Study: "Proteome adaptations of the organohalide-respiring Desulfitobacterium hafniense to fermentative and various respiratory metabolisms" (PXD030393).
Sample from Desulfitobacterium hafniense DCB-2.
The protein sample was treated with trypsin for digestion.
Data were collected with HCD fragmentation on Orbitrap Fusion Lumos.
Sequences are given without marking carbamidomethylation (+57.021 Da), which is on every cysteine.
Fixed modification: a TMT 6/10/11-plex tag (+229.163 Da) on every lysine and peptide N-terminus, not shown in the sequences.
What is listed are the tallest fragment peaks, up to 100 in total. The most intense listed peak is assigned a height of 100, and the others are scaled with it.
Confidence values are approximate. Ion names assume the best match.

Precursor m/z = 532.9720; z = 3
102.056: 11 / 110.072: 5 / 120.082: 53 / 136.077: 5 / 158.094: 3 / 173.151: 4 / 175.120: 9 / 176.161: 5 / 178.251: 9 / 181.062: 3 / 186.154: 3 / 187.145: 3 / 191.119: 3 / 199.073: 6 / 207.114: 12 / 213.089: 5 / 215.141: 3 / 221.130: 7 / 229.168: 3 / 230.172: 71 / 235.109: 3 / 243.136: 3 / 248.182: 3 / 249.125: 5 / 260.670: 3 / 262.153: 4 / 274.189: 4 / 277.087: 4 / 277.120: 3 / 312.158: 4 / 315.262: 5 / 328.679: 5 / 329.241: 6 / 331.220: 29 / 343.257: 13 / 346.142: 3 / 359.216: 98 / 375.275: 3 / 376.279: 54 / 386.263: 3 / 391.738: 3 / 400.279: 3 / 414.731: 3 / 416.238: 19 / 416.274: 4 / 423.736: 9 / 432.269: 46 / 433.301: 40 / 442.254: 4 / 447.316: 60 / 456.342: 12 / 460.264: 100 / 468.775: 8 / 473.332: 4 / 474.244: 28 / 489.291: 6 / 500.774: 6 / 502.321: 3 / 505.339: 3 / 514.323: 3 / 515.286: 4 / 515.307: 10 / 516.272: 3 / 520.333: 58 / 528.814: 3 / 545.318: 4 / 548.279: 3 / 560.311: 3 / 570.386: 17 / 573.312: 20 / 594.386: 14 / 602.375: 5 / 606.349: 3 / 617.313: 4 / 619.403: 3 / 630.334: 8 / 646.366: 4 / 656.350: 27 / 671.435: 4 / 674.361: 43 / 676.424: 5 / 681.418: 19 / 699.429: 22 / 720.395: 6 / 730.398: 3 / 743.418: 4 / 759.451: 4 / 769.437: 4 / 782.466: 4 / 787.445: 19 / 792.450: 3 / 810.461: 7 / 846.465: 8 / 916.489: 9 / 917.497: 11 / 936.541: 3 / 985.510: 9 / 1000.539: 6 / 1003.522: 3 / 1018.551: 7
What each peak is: b1+ 359.22; tag ion 230.17; y2+ 447.32; y1+ 376.28; imm F 120.08; b4+ 674.36; a1+ 331.22; b2+ 474.24; b4-H2O+ 656.35; b3+ 573.31; b5+ 787.45; y4+ 681.42; y3+ 594.39; internal SF-CO 207.11; imm E 102.06; b6+ isotope 917.50; b6+ 916.49; b7-H2O+ 985.51; y5+ 810.46; a5+ 759.45; a4+ 646.37; b5-H2O+ 769.44; a3+ 545.32; b7+ 1003.52; y5-H2O+ 792.45; internal TL 215.14; internal LE 243.14; internal SF 235.11; internal TL-CO 187.15
Plausible peptides:
#1 EDVTLESFAK (confidence 0.99)
Modifications: only the fixed ones
Elemental formula: C66[13C]8H119N13[15N]2O23
Calculated mass: 1595.8812 Da
Precursor mass error: +8.1 ppm
Matched intensity: 51%
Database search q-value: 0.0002
Precursor neutral mass: 1595.894 Da
Residues whose order the peaks leave open: none